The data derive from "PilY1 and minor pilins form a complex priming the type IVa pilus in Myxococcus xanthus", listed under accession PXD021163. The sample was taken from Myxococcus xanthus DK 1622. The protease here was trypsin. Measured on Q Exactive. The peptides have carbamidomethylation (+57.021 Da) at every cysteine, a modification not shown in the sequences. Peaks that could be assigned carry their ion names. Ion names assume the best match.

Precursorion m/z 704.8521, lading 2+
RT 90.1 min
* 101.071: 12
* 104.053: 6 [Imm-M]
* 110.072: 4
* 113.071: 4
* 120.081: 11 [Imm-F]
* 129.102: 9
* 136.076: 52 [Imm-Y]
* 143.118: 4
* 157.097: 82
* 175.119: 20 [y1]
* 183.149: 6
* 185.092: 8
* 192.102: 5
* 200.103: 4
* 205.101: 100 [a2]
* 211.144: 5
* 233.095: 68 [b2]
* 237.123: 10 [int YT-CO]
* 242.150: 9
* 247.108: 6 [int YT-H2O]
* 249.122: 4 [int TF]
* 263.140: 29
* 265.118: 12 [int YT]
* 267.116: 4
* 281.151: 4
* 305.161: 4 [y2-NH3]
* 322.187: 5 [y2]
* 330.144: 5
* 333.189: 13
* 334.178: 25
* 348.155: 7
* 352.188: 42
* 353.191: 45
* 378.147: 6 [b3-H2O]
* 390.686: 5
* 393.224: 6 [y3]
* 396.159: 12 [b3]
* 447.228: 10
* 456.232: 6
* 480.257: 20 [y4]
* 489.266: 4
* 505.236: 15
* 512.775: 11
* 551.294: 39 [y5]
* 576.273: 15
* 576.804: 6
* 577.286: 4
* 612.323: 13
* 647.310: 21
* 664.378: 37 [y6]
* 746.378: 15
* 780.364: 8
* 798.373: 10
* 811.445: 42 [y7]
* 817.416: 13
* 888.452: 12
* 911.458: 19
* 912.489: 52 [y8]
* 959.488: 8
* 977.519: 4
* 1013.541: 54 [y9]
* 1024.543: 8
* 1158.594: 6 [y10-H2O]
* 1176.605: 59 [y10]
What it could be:
- TMYTTFLASAFR (prob. 99%)
Chemical formula: C65H97N15O18S
Matched intensity: 54%
Order taken from the database: T1-M2
Likely co-fragmented peptide: DARPDAATLLQAAAVAAGDASR (3+, m/z 704.37): 333.189 is y3, 505.236 is y5, 576.273 is y6, 647.310 is y7, 746.378 is y8, 798.373 is b8, 817.416 is y9, 888.452 is y10, 911.458 is b9, 959.488 is y11, 1024.543 is b10